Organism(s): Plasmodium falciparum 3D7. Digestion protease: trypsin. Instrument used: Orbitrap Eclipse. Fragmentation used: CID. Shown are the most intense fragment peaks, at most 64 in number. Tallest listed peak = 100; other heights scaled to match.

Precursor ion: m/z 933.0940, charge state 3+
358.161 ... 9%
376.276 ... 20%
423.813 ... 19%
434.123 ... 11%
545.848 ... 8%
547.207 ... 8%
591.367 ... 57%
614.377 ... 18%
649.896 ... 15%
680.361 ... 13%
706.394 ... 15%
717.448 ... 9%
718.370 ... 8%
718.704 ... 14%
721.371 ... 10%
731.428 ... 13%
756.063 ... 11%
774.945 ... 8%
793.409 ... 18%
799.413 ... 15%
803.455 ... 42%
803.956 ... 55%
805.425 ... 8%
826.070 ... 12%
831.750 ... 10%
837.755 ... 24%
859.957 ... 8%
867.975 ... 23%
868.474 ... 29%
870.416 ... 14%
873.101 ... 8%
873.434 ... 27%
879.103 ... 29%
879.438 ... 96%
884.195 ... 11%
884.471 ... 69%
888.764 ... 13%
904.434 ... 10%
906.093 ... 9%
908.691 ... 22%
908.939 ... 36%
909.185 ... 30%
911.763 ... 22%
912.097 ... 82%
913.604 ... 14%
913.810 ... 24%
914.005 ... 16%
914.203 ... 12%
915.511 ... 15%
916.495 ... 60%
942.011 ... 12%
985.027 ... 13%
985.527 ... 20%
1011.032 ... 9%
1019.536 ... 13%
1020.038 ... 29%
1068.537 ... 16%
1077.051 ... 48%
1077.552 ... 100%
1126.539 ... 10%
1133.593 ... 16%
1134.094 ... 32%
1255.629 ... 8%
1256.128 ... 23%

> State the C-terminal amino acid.
The residue is lysine (K).

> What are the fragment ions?
mz,ion
376.276,y1+
423.813,y3++
545.848,y5++
614.377,y6++
649.896,y7++
731.428,y8++
774.945,y9++
803.455,y10++
867.975,y11++
985.027,y13++
434.123,b3+
547.207,b4+
1019.536,y14-H3PO4++
1077.051,y15-H3PO4++
1133.593,y16-H3PO4++
1255.629,y18-H3PO4++
911.763,p-CH4SO+++
358.161,internal-DEL
803.956,y10++ isotope
868.474,y11++ isotope
985.527,y13++ isotope
1020.038,y14-H3PO4++ isotope
1077.552,y15-H3PO4++ isotope
1134.094,y16-H3PO4++ isotope
1256.128,y18-H3PO4++ isotope

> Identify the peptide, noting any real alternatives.
  (+42.01)-M(+15.99)DELDS(+79.97)SFEGSYAHEDLK(+229.16)K(+229.16): highly likely
  (+42.01)-M(+15.99)DELDSS(+79.97)FEGSYAHEDLK(+229.16)K(+229.16): less likely
Same sequence; the site is what is uncertain.

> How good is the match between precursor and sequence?
m/z calculated: 933.0942. Resulting error: -0.2 ppm.

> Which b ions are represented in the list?
b3 and b4.